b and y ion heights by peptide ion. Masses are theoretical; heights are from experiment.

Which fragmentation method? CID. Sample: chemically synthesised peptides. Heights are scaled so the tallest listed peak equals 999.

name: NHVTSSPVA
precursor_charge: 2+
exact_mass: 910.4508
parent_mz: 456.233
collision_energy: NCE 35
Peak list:
189.123=5 y2
252.109=6 b2
286.176=108 y3
313.648=1 b6 2+
351.178=9 b3
362.175=336 b7 2+
373.208=12 y4
399.211=8 y8 2+
411.709=999 b8 2+
452.225=1 b4
539.257=13 b5
561.288=6 y6
626.289=115 b6
660.356=2 y7
723.342=14 b7
797.415=1 y8
822.410=38 b8

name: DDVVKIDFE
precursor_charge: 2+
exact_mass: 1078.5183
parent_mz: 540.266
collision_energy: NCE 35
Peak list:
231.061=131 b2
279.150=1 b5 2+
295.129=149 y2
330.130=490 b3
393.206=5 b7 2+
410.156=41 y3
425.239=95 y7 2+
429.198=360 b4
466.740=20 b8 2+
482.753=9 y8 2+
523.240=105 y4
557.293=25 b5
651.335=682 y5
670.377=82 b6
750.403=999 y6
785.404=200 b7
849.472=276 y7
932.472=314 b8
964.499=1 y8

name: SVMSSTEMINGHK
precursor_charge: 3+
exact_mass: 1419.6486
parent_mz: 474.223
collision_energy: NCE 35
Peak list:
147.113=1 y1
171.100=1 y3 2+
187.108=57 b2
228.122=1 y4 2+
284.172=1 y2
318.148=7 b3
341.193=2 y3
350.184=1 y6 2+
405.180=3 b4
455.236=5 y4
465.229=24 y8 2+
492.212=1 b5
508.745=13 y9 2+
552.261=92 y10 2+
568.320=1 y5
617.781=999 y11 2+
637.779=1 b12 2+
667.316=4 y12 2+
699.361=1 y6
722.303=1 b7
828.403=1 y7
853.343=1 b8
929.451=1 y8
1016.483=1 y9
1103.515=1 y10
1137.491=1 b11

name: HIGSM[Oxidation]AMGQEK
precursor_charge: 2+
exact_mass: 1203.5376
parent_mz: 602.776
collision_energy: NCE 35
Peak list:
251.150=329 b2
276.155=18 y2
307.142=2 b6 2+
308.172=11 b3
332.160=1 y6 2+
372.662=3 b7 2+
395.204=10 b4
401.173=6 b8 2+
404.214=5 y3
405.678=3 y7 2+
449.194=8 y8 2+
461.235=76 y4
465.202=5 b9 2+
529.723=16 b10 2+
534.247=93 y10 2+
542.239=19 b5
592.276=35 y5
613.276=19 b6
663.313=40 y6
744.317=66 b7
801.338=17 b8
810.348=24 y7
897.380=43 y8
929.397=46 b9
954.402=999 y9
1058.439=68 b10
1067.486=134 y10

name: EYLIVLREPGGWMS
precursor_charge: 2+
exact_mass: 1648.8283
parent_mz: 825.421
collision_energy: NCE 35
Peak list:
237.090=12 y2
293.113=47 b2
406.197=115 b3
423.170=25 y3
444.271=9 b7 2+
460.208=11 y8 2+
480.191=13 y4
516.750=2 y9 2+
519.281=107 b4
537.213=13 y5
557.319=18 b9 2+
566.284=10 y10 2+
585.830=4 b10 2+
614.340=9 b11 2+
618.350=163 b5
634.265=879 y6
679.368=56 y12 2+
707.380=714 b12 2+
731.434=180 b6
763.308=320 y7
772.900=869 b13 2+
887.535=408 b7
919.409=529 y8
1016.578=999 b8
1032.493=477 y9
1113.630=50 b9
1131.562=422 y10
1170.652=68 b10
1227.673=90 b11
1244.646=119 y11
1357.730=24 y12
1413.753=122 b12
1520.793=2 y13
1544.793=1 b13

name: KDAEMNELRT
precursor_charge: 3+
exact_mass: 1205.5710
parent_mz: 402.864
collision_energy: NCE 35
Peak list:
120.066=65 y1
158.087=5 b3 2+
195.129=36 y3 2+
244.129=86 b2
259.650=31 y4 2+
276.167=502 y2
288.128=87 b5 2+
315.166=58 b3
316.672=306 y5 2+
345.150=307 b6 2+
382.192=422 y6 2+
389.251=999 y3
409.671=271 b7 2+
444.209=853 b4
446.713=58 y7 2+
466.213=107 b8 2+
482.232=95 y8 2+
518.293=520 y4
539.745=106 y9 2+
544.264=534 b9 2+
575.249=369 b5
632.336=116 y5
689.292=93 b6
763.377=1 y6
818.335=29 b7
892.419=2 y7

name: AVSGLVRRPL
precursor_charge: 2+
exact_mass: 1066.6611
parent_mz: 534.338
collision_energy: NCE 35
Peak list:
171.113=134 b2
229.155=276 y2
258.145=197 b3
315.166=45 b4
320.716=44 y5 2+
342.214=21 b7 2+
377.258=66 y6 2+
385.256=359 y3
420.264=999 b8 2+
428.250=306 b5
449.285=311 y8 2+
468.791=421 b9 2+
498.819=196 y9 2+
527.319=42 b6
541.357=27 y4
640.425=54 y5
683.420=181 b7
753.509=22 y6
810.531=32 y7
839.521=239 b8
897.563=68 y8
936.574=28 b9

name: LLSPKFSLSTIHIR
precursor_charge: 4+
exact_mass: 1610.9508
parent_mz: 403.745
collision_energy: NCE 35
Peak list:
142.425=1 y3 3+
175.119=28 y1
180.120=1 y4 3+
213.135=26 y3 2+
227.175=168 b2
270.181=9 b5 2+
280.508=11 y7 3+
288.203=58 y2
309.519=7 y8 3+
314.207=21 b3
320.200=4 y5 2+
343.715=2 b6 2+
358.542=48 y9 3+
363.716=24 y6 2+
387.231=58 b7 2+
411.260=3 b4
420.259=10 y7 2+
425.262=20 y3
433.591=69 y11 3+
442.259=4 b12 3+
462.602=999 y12 3+
463.775=327 y8 2+
479.954=7 b13 3+
487.289=4 b9 2+
500.296=90 y13 3+
537.309=10 y9 2+
537.813=10 b10 2+
538.346=10 y4
539.355=6 b5
594.355=6 b11 2+
601.356=4 y10 2+
639.394=3 y5
649.883=11 y11 2+
686.424=1 b6
693.399=18 y12 2+
719.427=1 b13 2+
726.426=2 y6
773.456=1 b7
926.542=1 y8
1074.619=1 b10